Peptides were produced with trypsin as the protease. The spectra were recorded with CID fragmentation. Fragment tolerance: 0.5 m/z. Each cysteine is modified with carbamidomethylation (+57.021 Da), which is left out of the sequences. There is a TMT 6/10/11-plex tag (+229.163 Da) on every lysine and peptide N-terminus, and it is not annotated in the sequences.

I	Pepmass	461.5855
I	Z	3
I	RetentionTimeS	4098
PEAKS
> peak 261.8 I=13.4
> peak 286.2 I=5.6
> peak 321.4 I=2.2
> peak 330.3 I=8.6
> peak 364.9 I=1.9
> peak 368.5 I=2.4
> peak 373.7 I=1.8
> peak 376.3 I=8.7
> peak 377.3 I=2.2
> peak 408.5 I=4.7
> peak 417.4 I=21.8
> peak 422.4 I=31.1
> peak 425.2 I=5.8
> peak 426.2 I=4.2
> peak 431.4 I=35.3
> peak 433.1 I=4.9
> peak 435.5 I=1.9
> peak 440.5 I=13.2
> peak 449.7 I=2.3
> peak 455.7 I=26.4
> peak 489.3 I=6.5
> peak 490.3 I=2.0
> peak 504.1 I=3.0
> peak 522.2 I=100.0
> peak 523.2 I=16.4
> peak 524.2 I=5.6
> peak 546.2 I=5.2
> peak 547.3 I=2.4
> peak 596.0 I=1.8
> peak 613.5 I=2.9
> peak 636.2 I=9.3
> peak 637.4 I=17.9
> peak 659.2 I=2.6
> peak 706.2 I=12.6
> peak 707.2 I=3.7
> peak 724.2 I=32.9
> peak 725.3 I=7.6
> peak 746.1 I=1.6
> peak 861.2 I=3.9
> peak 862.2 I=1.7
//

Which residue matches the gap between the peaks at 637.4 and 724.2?
They sit 86.8 apart, and that matches serine (S) (residue mass 87.0).

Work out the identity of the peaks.
y3 +SYR 425.2; y4 +P 522.2; y4 2+ 261.8; y5 +H 659.2; y5 2+ 330.3; b3 +FFL 637.4; b4 +S 724.2; b5 +H 861.2; b5 2+ 431.4; b4-H2O 706.2; b5-H2O 2+ 422.4; precursor-H2O 3+ 455.7; b4-H2O isotope 707.2; b4 isotope 725.3; b5 isotope 862.2

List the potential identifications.
1. FFLSHPSYR (99%)

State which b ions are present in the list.
b3, b4 and b5.

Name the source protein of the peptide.
Dynamin-1 (Dnm1, P39053), residues 258 to 266.

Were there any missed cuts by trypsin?
No missed sites.

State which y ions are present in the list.
y3, y4 and y5.